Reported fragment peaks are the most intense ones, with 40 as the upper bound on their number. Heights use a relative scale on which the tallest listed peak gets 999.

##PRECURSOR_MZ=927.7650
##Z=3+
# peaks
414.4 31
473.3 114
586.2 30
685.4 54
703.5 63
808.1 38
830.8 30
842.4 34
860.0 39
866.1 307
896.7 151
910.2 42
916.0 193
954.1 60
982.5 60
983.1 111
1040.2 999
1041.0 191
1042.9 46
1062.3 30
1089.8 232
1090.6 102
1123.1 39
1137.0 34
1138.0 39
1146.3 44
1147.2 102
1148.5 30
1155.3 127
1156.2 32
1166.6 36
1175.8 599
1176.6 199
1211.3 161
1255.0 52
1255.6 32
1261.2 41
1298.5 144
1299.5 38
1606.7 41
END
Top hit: SVSSAGDVN(deam)GDGLDDLIIGAHQADPDNK
Match probability: 0.70
Not ruled out: SVSSAGDVNGDGLDDLIIGAHQ(deam)ADPDNK (0.15); something else (0.15)
The peaks do not settle the modification site.
Observed mass: 2780.273 Da
Labelled peaks (first sequence): 473.3 -> y(4), 586.2 -> b(7)-H2O, 685.4 -> b(8)-H2O, 703.5 -> b(8), 896.7 -> y(17)^2+, 954.1 -> y(18)^2+, 982.5 -> y(19)^2+, 1040.2 -> y(20)^2+, 1062.3 -> b(22)^2+, 1089.8 -> y(21)^2+, 1138.0 -> y(22)-H2O^2+, 1147.2 -> y(22)^2+, 1155.3 -> b(24)^2+, 1166.6 -> y(23)-H2O^2+, 1175.8 -> y(23)^2+, 1211.3 -> y(24)^2+, 1261.2 -> b(26)^2+, 1298.5 -> y(26)^2+

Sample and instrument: The study covers Bathymodiolus thermophilus and Bathymodiolus azoricus. Recorded for this sample: material: gill tissue. Enzyme: trypsin. Fragment m/z values are accurate only to about 0.5.